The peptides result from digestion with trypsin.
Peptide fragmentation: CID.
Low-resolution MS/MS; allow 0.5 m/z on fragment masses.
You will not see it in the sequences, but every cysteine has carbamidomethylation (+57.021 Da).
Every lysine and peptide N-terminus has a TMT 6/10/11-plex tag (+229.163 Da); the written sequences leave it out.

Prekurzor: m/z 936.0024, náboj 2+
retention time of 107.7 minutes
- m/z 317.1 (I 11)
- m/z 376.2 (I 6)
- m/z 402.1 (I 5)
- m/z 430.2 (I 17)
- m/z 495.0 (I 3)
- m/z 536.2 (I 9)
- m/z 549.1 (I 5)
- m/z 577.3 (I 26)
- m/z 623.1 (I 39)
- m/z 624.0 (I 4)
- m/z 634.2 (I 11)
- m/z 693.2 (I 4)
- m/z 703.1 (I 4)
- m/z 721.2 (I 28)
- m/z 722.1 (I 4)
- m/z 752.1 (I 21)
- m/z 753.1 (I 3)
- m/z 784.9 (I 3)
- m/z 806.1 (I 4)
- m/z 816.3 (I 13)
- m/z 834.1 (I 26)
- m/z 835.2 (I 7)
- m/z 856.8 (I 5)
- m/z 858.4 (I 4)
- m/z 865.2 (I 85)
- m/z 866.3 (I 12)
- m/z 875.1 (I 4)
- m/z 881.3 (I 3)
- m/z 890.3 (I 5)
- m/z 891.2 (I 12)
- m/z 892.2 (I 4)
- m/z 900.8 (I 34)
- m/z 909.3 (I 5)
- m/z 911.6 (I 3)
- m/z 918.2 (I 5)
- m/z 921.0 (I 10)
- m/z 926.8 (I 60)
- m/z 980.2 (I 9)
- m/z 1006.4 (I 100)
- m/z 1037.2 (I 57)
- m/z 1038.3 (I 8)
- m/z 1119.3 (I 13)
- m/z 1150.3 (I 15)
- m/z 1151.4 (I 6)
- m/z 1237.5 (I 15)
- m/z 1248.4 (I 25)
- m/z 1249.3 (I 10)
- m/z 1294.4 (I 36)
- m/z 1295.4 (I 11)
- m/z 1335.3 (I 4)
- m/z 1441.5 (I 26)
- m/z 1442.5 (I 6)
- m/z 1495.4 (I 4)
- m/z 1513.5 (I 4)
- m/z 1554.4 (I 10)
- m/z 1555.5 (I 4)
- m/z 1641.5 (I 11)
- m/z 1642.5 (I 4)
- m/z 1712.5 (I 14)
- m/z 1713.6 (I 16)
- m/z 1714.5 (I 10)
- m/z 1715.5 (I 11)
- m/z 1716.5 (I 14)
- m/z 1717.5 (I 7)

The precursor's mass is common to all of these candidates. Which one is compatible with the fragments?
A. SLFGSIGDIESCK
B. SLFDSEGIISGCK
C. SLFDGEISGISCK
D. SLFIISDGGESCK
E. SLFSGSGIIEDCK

Chosen: A (SLFGSIGDIESCK). The counts of b and y ions that match are 24 for A, 11 for B, 13 for C, 17 for D and 14 for E.

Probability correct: 0.99
Explained peaks:
m/z 317.1: b1
m/z 376.2: y1
m/z 402.1: a2
m/z 430.2: b2
m/z 536.2: y2
m/z 549.1: a3
m/z 577.3: b3
m/z 623.1: y3
m/z 624.0: y3 isotope
m/z 634.2: b4
m/z 693.2: a5
m/z 703.1: b5-H2O
m/z 721.2: b5
m/z 722.1: b5 isotope
m/z 752.1: y4
m/z 753.1: y4 isotope
m/z 816.3: b6-H2O
m/z 834.1: b6
m/z 835.2: b6 isotope
m/z 865.2: y5
m/z 866.3: y5 isotope
m/z 891.2: b7
m/z 892.2: b7 isotope
m/z 926.8: prec-H2O(2+)
m/z 980.2: y6
m/z 1006.4: b8
m/z 1037.2: y7
m/z 1038.3: y7 isotope
m/z 1119.3: b9
m/z 1150.3: y8
m/z 1151.4: y8 isotope
m/z 1237.5: y9
m/z 1248.4: b10
m/z 1249.3: b10 isotope
m/z 1294.4: y10
m/z 1295.4: y10 isotope
m/z 1441.5: y11
m/z 1442.5: y11 isotope
m/z 1495.4: b12
m/z 1554.4: y12
m/z 1555.5: y12 isotope